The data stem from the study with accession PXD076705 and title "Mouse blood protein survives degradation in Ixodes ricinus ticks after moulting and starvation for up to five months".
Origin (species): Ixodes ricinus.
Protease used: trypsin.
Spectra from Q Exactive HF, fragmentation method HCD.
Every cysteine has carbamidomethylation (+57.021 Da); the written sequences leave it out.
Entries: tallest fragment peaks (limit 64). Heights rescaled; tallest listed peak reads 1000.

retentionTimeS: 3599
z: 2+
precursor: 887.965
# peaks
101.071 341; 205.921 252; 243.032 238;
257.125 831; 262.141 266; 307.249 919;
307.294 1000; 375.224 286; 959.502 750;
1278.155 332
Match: GAQIFEAVGLADEVIDK [high, 90%]
Modifications: none
Formula: C79H127N19O27
Intensity explained: 47%
Bonds covered: 4 of 16
Neutral mass: 1773.915 Da
Order not fixed by the main ion series: G1-Q3, I4-V8, G9-V14, D16-K17
Marked peaks:
a(2): 101.071
b(3): 257.125
y(2): 262.141
y(3): 375.224
y(9): 959.502